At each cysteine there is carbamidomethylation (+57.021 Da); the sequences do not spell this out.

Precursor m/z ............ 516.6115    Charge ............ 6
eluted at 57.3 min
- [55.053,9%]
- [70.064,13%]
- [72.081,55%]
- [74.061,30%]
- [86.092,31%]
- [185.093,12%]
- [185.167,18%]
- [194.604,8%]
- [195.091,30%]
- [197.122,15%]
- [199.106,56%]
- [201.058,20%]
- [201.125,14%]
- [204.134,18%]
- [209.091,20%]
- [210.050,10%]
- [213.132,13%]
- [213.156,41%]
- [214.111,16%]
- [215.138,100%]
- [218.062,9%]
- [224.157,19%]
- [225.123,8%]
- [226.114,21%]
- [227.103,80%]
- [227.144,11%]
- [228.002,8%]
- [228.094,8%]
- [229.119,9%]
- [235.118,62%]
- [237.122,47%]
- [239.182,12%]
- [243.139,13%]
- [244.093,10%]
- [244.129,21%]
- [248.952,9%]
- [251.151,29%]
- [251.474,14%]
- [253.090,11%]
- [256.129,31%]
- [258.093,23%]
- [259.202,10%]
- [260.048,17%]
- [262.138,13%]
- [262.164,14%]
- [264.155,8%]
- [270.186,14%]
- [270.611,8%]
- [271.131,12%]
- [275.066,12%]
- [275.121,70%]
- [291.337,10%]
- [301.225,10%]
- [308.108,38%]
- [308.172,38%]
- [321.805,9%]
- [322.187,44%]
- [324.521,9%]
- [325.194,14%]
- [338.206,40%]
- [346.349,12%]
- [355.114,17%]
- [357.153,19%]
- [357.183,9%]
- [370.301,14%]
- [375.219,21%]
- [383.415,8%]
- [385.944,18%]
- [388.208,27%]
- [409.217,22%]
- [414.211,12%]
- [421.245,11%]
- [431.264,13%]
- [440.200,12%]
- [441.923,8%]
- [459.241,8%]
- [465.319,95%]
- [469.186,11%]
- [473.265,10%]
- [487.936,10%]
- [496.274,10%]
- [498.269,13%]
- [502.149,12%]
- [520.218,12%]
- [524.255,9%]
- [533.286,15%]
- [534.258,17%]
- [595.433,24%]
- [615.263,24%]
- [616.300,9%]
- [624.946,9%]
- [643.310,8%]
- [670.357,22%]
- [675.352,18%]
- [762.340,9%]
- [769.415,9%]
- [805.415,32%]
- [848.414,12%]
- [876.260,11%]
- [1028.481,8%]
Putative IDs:
* FLGHCFLVVVAIHHPSALTPEVHASLDK (90%)
Modifications: only the fixed ones
Elemental formula: C143H220N38O37S
Theoretical neutral mass: 3093.6222 Da
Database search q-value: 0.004
Precursor neutral mass: 3093.625 Da
Order not fixed by the main ion series: F1-C5, L7-T19, P20-E21, A24-S25
Labelled peaks: 70.064 is immonium P; 72.081 is immonium V; 74.061 is y1²⁺; 244.129 is y2-H2O; 262.138 is y2; 375.219 is y3; 498.269 is y9²⁺; 533.286 is y5; 615.263 is b5; 670.357 is y6; 675.352 is y13-H2O²⁺; 762.340 is b6; 769.415 is y7

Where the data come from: Experimental condition: extract: tryptic peptide digest. The digesting enzyme was trypsin. Data were collected on timsTOF HT.